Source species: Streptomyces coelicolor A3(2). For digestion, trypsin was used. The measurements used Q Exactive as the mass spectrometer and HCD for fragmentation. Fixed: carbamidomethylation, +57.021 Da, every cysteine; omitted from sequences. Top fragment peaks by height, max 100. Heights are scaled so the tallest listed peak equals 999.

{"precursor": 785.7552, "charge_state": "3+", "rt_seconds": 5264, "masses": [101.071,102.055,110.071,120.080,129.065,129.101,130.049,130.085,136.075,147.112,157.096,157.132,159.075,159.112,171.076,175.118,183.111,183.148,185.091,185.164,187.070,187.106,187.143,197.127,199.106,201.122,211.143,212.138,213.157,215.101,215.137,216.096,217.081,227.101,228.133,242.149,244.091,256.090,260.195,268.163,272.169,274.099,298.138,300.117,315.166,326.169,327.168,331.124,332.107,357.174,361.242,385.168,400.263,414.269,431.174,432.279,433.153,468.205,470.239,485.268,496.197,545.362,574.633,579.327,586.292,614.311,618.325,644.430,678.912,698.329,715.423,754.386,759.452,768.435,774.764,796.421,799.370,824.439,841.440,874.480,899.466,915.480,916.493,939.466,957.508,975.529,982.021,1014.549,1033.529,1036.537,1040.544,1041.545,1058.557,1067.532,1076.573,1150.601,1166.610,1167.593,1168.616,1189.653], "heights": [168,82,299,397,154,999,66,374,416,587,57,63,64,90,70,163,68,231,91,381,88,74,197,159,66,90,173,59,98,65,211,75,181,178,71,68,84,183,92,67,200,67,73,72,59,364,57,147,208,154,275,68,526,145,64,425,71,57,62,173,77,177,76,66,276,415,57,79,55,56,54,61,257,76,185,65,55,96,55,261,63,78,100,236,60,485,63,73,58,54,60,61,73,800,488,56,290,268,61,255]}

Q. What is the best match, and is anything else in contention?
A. KLGADEPLDAGVLTTDDVIATIK
Match probability: 99%
Other candidates: -

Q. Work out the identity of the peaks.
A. 129.10 (y1-H2O); 1067.53 (b11); 147.11 (y1); 1076.57 (y10); 975.53 (y9); 432.28 (y4); 614.31 (b6); 130.09 (y1-NH3); 326.17 (internal PLD); 361.24 (y3); 874.48 (y8); 759.45 (y7); 1189.65 (y11); 939.47 (b9); 332.11 (internal TDD); 545.36 (y5); 485.27 (b5); 357.17 (internal LGAD); 414.27 (y4-H2O); 824.44 (b8); 260.20 (y2); 244.09 (internal GAD); 102.06 (Imm-E); 644.43 (y6); 1058.56 (y10-H2O); 433.15 (internal TTDD); 228.13 (internal AGV); 242.15 (internal LGA); 431.17 (internal TDDV); 470.24 (b9++); 957.51 (y9-H2O)

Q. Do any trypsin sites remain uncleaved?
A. The sequence shows 1: after K1.

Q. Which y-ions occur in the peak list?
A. y1, y2, y3, y4, y5, y6, y7, y8, y9, y10 and y11.